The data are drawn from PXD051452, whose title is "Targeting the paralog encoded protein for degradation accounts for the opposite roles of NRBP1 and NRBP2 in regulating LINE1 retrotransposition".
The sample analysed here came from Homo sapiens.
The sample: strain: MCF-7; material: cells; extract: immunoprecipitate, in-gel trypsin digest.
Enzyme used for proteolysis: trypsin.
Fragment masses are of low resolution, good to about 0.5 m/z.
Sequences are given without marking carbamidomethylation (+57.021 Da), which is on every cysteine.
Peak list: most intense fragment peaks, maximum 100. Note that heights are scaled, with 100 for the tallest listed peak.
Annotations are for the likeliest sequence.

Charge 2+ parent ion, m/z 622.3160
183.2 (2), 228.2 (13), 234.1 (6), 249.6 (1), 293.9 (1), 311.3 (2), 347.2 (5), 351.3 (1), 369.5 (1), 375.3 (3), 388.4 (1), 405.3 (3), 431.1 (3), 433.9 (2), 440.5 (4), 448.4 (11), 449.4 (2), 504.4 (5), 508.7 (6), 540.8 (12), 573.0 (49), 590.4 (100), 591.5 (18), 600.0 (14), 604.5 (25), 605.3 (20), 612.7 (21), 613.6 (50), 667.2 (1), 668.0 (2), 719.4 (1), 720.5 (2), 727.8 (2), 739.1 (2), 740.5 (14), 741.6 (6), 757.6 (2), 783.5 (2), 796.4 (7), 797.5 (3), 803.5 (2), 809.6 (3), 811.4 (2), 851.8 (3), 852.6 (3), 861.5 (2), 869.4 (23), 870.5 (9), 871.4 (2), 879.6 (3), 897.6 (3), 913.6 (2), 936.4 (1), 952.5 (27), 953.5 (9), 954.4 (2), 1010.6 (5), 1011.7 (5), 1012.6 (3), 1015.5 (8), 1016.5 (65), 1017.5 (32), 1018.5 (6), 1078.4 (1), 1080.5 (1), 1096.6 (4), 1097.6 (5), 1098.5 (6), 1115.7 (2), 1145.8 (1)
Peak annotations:
m/z 228.2: b2
m/z 234.1: y2
m/z 375.3: b3
m/z 448.4: y4
m/z 449.4: y4+i
m/z 504.4: b4
m/z 508.7: y8^2
m/z 573.0: y9^2
m/z 613.6: parent-H2O^2
m/z 740.5: y6
m/z 741.6: y6+i
m/z 796.4: b6
m/z 797.5: b6+i
m/z 869.4: y7
m/z 870.5: y7+i
m/z 1010.6: b8
m/z 1016.5: y8
m/z 1017.5: y8+i
m/z 1097.6: b9
Possible peptides:
- VKM(+15.99)EYETLSK (confidence 99%)
Modified residues: oxidation on M3; Chemical formula: C54H90N12O19S; Mass error: +0.7 ppm; Intensity explained: 47%; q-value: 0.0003; Species: Homo sapiens